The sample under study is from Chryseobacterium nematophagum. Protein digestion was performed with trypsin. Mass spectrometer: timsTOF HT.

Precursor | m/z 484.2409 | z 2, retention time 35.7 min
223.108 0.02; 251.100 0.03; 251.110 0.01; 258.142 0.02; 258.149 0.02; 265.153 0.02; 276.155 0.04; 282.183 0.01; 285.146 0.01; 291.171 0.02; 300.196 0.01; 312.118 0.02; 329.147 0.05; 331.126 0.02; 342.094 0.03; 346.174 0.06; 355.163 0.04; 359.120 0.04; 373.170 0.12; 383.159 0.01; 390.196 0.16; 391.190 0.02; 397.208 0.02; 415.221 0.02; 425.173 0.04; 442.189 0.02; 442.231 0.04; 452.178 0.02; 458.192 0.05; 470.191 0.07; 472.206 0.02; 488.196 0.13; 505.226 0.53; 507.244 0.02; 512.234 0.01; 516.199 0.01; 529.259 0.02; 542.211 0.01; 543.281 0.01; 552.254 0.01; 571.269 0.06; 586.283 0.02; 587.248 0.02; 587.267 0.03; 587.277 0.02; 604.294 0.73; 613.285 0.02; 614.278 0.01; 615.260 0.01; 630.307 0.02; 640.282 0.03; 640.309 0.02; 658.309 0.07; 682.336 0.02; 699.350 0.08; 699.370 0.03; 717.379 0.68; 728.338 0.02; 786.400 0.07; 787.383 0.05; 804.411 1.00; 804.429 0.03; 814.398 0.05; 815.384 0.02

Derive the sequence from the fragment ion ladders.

A neutral mass of 966.467 Da follows from the precursor at m/z 484.2409 with charge 2+.

For the y series, read from the C-terminus and start from water plus a proton (19.018):
y2 276.155: +257.137 = a gap that could be E + K, or R + T
y3 390.196: +114.041 = N
y4 505.226: +115.030 = D
y5 604.294: +99.068 = V
y6 717.379: +113.085 = L/I
y7 804.411: +87.032 = S
From the last y ion to the whole peptide (MH+): 163.06 = Y

From these steps alone: YSLVDN{257.137}. Any L could be I.

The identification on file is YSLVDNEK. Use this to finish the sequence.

- EK: calculated 257.138, observed 257.137
The peptide's calculated mass is 966.466 Da.

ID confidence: 99%
Assignments: a2+ (223.108), b2+ (251.100), y2-H2O+ (258.142), y2+ (276.155), VDN internal (329.147), b3-H2O+ (346.174), DNE internal (359.120), y3-NH3+ (373.170), y3+ (390.196), SLVD internal (415.221), LVDN internal (442.231), VDNE internal (458.192), y4-NH3+ (488.196), y4+ (505.226), y5-H2O+ (586.283), y5-NH3+ (587.267), y5+ (604.294), y6-H2O+ (699.370), y6+ (717.379), y7-H2O+ (786.400), y7-NH3+ (787.383), y7+ (804.411)